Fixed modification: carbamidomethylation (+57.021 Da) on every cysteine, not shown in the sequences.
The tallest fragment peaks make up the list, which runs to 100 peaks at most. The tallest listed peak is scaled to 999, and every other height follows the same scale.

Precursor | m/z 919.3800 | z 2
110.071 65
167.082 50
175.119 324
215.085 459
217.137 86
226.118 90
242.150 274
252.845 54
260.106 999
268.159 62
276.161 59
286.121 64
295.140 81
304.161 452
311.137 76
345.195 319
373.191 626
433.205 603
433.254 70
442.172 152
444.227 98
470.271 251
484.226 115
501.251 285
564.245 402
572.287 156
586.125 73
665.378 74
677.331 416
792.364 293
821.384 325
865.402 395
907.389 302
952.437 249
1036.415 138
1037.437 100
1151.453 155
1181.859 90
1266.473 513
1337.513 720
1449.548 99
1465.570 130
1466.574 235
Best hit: GAMLQADDEDDLMEER
Certainty: confident
Modified residues: none; Formula: C72H116N20O32S2; Monoisotopic mass: 1836.7506 Da; Error: -2.8 ppm; Protein: DDB1- and CUL4-associated factor 1 (DCAF1, Q9Y4B6); Protein positions: 1310-1325; Taxon: Homo sapiens; Precursor neutral mass: 1836.745 Da
Interpreted peaks: 175.119 = y1, 242.150 = internal LQ, 260.106 = b3, 304.161 = y2, 345.195 = a4, 373.191 = b4, 433.205 = y3, 444.227 = internal AMLQ, 484.226 = b5-NH3, 501.251 = b5, 564.245 = y4, 572.287 = b6, 677.331 = y5, 792.364 = y6, 907.389 = y7, 1036.415 = y8, 1151.453 = y9, 1266.473 = y10, 1337.513 = y11, 1465.570 = y12

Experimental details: The biological source of the sample is Homo sapiens. The peptide ions were fragmented by HCD.